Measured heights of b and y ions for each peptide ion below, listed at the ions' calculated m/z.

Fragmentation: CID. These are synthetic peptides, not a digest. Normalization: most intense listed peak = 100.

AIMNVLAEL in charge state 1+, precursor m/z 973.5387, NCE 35
316.17 1 b3+
430.21 2 b4+
445.27 1 y4+
529.28 13 b5+
544.33 2 y5+
642.36 14 b6+
658.38 6 y6+
713.40 18 b7+
789.42 4 y7+
842.44 100 b8+
902.50 3 y8+

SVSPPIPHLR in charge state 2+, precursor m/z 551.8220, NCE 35
175.12 6 y1+
187.11 3 b2+
274.14 3 b3+
288.20 3 y2+
318.20 1 y5++
366.73 3 y6++
371.19 2 b4+
408.22 1 b8++
415.26 100 y7++
425.26 2 y3+
458.77 74 y8++
468.25 1 b5+
508.31 4 y9++
522.31 30 y4+
581.33 9 b6+
635.40 2 y5+
678.38 2 b7+
732.45 13 y6+
815.44 2 b8+
829.50 8 y7+
916.54 5 y8+
928.53 4 b9+
1015.60 1 y9+

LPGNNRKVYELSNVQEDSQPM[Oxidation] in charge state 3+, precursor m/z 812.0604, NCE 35
263.11 19 y2+
382.21 1 b4+
390.73 1 b7++
391.16 1 y3+
440.26 1 b8++
478.20 1 y4+
496.25 1 b5+
521.79 1 b9++
586.31 2 b10++
593.22 1 y5+
652.35 1 b6+
686.37 2 b12++
722.27 1 y6+
743.39 3 b13++
780.45 2 b7+
792.93 6 b14++
850.32 2 y7+
856.96 6 b15++
879.52 1 b8+
891.91 1 y15++
921.48 6 b16++
949.39 1 y8+
969.96 1 y16++
978.99 12 b17++
1022.51 7 b18++
1026.99 1 y17++
1042.58 1 b9+
1063.44 1 y9+
1086.54 100 b19++
1112.52 1 y19++
1135.06 1 b20++
1150.47 1 y10+
1161.04 1 y20++
1171.62 1 b10+
1263.55 1 y11+
1284.71 1 b11+
1371.74 1 b12+
1392.59 1 y12+
1485.78 1 b13+
1555.66 1 y13+
1584.85 1 b14+
1654.73 1 y14+

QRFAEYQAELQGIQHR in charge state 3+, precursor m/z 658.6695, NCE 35
220.62 1 y3++
252.14 1 b4++
277.16 2 y4++
285.17 4 b2+
305.67 5 y5++
312.18 13 y2+
369.70 3 y6++
398.19 8 b6++
426.25 14 y7++
432.24 4 b3+
440.24 31 y3+
462.22 16 b7++
490.77 9 y8++
497.74 29 b8++
503.27 9 b4+
526.29 12 y9++
553.32 33 y4+
562.26 38 b9++
590.32 5 y10++
610.34 100 y5+
618.80 16 b10++
632.32 30 b5+
671.85 5 y11++
682.83 4 b11++
711.34 14 b12++
736.37 4 y12++
738.40 64 y6+
767.89 6 b13++
771.89 4 y13++
795.38 19 b6+
831.92 8 b14++
845.42 10 y14++
851.48 32 y7+
900.44 19 b15++
923.44 20 b7+
923.47 20 y15++
980.53 13 y8+
994.47 13 b8+
1051.56 12 y9+
1123.52 21 b9+
1179.62 1 y10+
1236.60 7 b10+
1364.66 3 b11+
1421.68 1 b12+
1534.76 1 b13+
1662.82 1 b14+

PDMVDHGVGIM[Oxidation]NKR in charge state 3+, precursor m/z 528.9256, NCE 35
152.11 1 y2++
175.12 8 y1+
209.13 6 y3++
213.09 14 b2+
303.21 15 y2+
339.19 8 y5++
344.13 5 b3+
348.14 3 b6++
367.70 5 y6++
376.66 5 b7++
417.24 7 y7++
417.26 7 y3+
426.19 10 b8++
443.20 13 b4+
445.75 11 y8++
511.24 100 b10++
514.28 70 y9++
558.22 13 b5+
564.29 5 y4+
571.79 14 y10++
621.32 25 y11++
677.38 4 y5+
686.84 80 y12++
695.28 10 b6+
705.83 6 b13++
734.40 13 y6+
744.36 58 y13++
752.30 3 b7+
833.47 2 y7+
851.37 2 b8+
890.49 2 y8+
908.39 3 b9+
1021.48 1 b10+
1027.55 1 y9+
1142.57 1 y10+
1168.51 1 b11+
1282.56 1 b12+

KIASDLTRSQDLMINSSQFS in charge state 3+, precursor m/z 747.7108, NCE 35
242.19 1 b2+
253.12 5 y2+
258.14 1 b5++
313.22 1 b3+
365.21 1 b7++
381.18 2 y3+
400.26 1 b4+
443.26 2 b8++
468.21 2 y4+
515.28 2 b5+
550.81 4 b10++
555.24 5 y5+
608.32 5 b11++
628.37 3 b6+
664.86 11 b12++
669.28 11 y6+
729.41 43 b7+
730.38 33 b13++
782.37 4 y7+
786.92 32 b14++
807.38 2 y14++
843.95 18 b15++
885.52 1 b8+
887.46 11 b16++
913.41 5 y8+
921.44 4 y16++
930.98 8 b17++
972.55 2 b9+
995.01 100 b18++
1000.47 3 y18++
1026.49 2 y9+
1057.02 5 y19++
1068.54 7 b19++
1100.61 1 b10+
1141.52 1 y10+
1215.63 1 b11+
1269.58 1 y11+
1356.61 1 y12+

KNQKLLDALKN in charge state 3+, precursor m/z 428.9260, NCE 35
131.08 1 y2++
133.06 19 y1+
186.11 1 b3++
223.14 1 y4++
243.15 11 b2+
250.15 1 b4++
261.16 12 y2+
280.66 3 y5++
306.70 13 b5++
337.20 12 y6++
371.20 11 b3+
374.24 14 y3+
393.74 8 y7++
420.75 10 b7++
445.28 37 y4+
456.27 9 b8++
499.30 41 b4+
512.81 31 b9++
521.82 21 y9++
560.30 70 y5+
576.86 65 b10++
578.84 100 y10++
612.38 12 b5+
673.39 28 y6+
725.47 5 b6+
786.47 7 y7+
840.49 3 b7+
911.53 4 b8+
914.57 3 y8+
1024.61 22 b9+
1042.63 1 y9+

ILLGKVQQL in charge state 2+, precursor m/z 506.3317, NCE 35
227.18 45 b2+
260.16 6 y2+
340.26 10 b3+
376.76 1 b7++
388.22 2 y3+
393.25 15 y7++
397.28 2 b4+
440.78 22 b8++
449.79 7 y8++
487.29 3 y4+
525.38 3 b5+
615.38 2 y5+
624.44 3 b6+
672.40 28 y6+
752.50 13 b7+
785.49 100 y7+
880.56 3 b8+
898.57 3 y8+

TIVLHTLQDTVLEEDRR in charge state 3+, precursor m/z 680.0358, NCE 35
215.14 8 b2+
288.15 1 y4++
314.21 17 b3+
331.22 8 y2+
333.20 1 b6++
409.21 7 y6++
427.29 5 b4+
446.25 1 y3+
458.75 4 y7++
509.27 17 y8++
511.29 5 b9++
564.35 9 b5+
566.78 15 y9++
575.29 18 y4+
611.35 7 b11++
665.40 24 b6+
667.89 13 b12++
687.35 10 y11++
704.33 5 y5+
732.41 3 b13++
737.88 40 y12++
778.48 2 b7+
796.93 3 b14++
806.41 100 y13++
817.42 7 y6+
854.44 7 b15++
862.95 60 y14++
906.54 9 b8+
912.48 84 y15++
916.48 3 y7+
932.49 4 b16++
1017.53 2 y8+
1021.57 8 b9+
1132.56 2 y9+
1221.68 1 b11+
1260.62 1 y10+
1707.88 6 b15+

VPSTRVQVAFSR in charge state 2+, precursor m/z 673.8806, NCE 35
197.13 1 b2+
262.15 13 y2+
284.16 4 b3+
354.20 3 y6++
384.72 13 b7++
385.21 3 b4+
409.22 18 y3+
434.26 3 b8++
480.26 37 y4+
481.78 14 y8++
532.30 19 y9++
541.31 36 b5+
543.31 13 b10++
575.82 25 y10++
579.32 30 y5+
624.35 35 y11++
640.38 22 b6+
707.38 45 y6+
768.44 32 b7+
806.45 100 y7+
867.50 34 b8+
938.54 59 b9+
962.55 1 y8+
1063.60 1 y9+
1085.61 51 b10+
1150.63 3 y10+
1172.64 46 b11+

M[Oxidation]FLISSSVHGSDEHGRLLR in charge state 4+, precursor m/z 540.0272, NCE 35
175.12 2 y1+
186.47 1 y4+++
201.15 2 y3++
205.47 1 y5+++
251.16 1 y6+++
279.20 1 y4++
288.20 1 y2+
294.18 1 y7+++
295.11 12 b2+
332.52 1 y8+++
361.53 1 y9+++
376.24 9 y6++
380.54 1 y10+++
401.29 1 y3+
408.20 18 b3+
426.22 12 y11+++
440.76 13 y7++
459.24 3 y12+++
488.26 4 y13+++
498.27 4 y8++
509.75 6 b9++
515.23 5 b14+++
517.27 16 y14+++
521.28 20 b4+
541.79 1 y9++
546.28 16 y15+++
557.39 2 y4+
570.30 18 y10++
586.27 2 b16+++
608.31 3 b5+
614.41 3 y5+
621.67 100 y17+++
623.97 1 b17+++
638.83 22 y11++
639.30 22 b12++
688.36 5 y12++
695.34 3 b6+
731.88 4 y13++
751.47 1 y6+
772.35 1 b14++
775.40 3 y14++
782.38 1 b7+
818.91 15 y15++
875.45 2 y16++
878.91 1 b16++
880.51 1 y7+
881.44 1 b8+
935.45 1 b17++
991.99 1 b18++
995.54 1 y8+
1005.53 1 y18++